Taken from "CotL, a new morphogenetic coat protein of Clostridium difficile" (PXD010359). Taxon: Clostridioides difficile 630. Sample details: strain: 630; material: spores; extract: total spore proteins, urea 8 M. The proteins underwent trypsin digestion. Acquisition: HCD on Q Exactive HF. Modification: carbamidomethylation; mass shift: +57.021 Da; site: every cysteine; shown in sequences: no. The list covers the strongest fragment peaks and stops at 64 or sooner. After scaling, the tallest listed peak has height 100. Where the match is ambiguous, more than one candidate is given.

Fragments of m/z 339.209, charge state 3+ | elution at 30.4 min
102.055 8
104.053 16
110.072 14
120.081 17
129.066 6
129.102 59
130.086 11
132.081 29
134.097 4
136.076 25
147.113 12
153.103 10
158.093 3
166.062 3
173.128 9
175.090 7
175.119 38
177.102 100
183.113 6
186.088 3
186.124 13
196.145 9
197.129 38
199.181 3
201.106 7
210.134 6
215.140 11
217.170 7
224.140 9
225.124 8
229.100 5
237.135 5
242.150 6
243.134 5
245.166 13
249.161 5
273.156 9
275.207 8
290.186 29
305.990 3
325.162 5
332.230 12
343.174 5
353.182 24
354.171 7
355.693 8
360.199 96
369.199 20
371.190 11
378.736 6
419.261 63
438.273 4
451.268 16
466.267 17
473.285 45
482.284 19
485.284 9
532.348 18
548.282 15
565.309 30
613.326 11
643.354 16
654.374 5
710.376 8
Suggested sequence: QLEIISGKK 99%
Modified residues: none | Chemical formula: C45H82N12O14 | Calculated monoisotopic mass: 1014.6073 Da | Intensity explained: 28% | Bond coverage: 7 of 8 | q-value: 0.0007 | Neutral mass: 1014.605 Da | Residues whose order the peaks leave open: Q1-L2
Fragment assignments: y4 = 419.261; y1-H2O = 129.102; b3-H2O = 353.182; y5 = 532.348; b4-H2O = 466.267; y3 = 332.230; y1 = 147.113; b3 = 371.190; y1-NH3 = 130.086; b2-H2O = 224.140; int(SGK) = 273.156; Imm-E = 102.055; b2-NH3 = 225.124; y2 = 275.207; b2 = 242.150; y7-H2O++ = 378.736; y4++ = 210.134